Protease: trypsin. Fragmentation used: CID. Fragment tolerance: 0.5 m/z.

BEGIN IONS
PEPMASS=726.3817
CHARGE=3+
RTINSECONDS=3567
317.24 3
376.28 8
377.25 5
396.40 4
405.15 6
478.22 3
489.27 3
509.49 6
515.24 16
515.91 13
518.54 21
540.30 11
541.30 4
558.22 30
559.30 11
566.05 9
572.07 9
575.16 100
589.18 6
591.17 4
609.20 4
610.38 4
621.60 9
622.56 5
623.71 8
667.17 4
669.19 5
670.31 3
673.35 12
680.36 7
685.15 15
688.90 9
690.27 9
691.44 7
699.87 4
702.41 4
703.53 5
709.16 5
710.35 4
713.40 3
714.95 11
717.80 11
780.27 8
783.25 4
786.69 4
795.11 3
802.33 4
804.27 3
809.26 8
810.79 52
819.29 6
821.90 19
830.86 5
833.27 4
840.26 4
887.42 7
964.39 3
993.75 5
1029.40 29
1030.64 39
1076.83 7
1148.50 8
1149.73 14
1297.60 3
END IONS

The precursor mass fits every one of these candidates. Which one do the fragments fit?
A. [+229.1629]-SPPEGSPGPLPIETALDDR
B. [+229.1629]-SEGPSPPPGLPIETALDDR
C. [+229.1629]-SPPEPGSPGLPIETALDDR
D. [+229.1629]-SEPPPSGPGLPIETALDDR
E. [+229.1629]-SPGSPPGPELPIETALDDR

E, that is, [+229.1629]-SPGSPPGPELPIETALDDR. The b and y ion matches total 10 for A, 10 for B, 10 for C, 10 for D and 15 for E.

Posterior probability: 99%
Annotated peaks: 405.15: y3 | 589.18: y5 | 690.27: y6 | 819.29: y7 | 1029.40: y9 | 515.24: y9 2+ | 685.15: y12 2+ | 713.40: y13 2+ | 810.79: y15 2+ | 317.24: b1 | 558.22: b4 | 809.26: b7 | 518.54: b9 2+ | 1148.50: b10 | 575.16: b10 2+ | 623.71: b11 2+ | 673.35: y6-NH3 | 540.30: b4-H2O | 566.05: b10-H2O 2+ | 572.07: y10 2+ or y5-NH3 | 821.90: b15-H2O 2+ or b15-NH3 2+ | 541.30: b4-H2O M+1 | 559.30: b4 M+1